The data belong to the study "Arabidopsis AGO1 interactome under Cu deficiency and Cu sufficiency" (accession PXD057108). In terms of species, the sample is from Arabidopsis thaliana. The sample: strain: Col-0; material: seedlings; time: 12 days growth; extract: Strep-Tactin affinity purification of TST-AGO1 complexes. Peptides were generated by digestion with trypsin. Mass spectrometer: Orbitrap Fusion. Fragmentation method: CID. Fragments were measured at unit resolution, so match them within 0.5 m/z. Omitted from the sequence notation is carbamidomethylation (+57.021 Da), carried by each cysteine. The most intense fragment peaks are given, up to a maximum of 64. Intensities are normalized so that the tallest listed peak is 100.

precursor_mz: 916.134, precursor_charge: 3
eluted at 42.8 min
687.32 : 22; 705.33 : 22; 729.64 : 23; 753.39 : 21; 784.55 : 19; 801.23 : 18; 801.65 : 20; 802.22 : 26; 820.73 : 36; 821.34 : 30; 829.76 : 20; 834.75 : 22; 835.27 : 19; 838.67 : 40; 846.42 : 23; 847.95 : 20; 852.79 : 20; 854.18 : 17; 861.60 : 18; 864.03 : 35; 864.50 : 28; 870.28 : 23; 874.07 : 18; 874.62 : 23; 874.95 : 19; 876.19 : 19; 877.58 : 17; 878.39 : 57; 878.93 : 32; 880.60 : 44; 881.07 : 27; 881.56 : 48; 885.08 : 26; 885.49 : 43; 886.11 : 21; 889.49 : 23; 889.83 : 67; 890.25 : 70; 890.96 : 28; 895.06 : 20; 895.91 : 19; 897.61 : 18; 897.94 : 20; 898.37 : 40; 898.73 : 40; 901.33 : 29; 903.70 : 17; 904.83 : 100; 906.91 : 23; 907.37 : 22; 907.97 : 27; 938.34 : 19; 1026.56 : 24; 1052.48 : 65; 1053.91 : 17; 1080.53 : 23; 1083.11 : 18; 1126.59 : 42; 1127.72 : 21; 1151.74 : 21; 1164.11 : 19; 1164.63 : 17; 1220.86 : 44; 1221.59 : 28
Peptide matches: {"TADGDEGGKHQLITATVNGGKLYICK": 0.90}
Modified residues: only the fixed ones; Molecular formula: C117H192N34O40S; Theoretical neutral mass: 2745.3756 Da; Explained intensity: 24%; Bond coverage: 8 of 25; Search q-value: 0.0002; Observed mass: 2745.380 Da
What each peak is: 881.56 y(7); 938.34 y(8); 1052.48 y(9); 1151.74 y(10); 890.25 y(16)++; 820.73 y(23)+++; 847.95 b(17)++; 904.83 b(18)++; 1164.11 b(23)++; 1220.86 b(24)++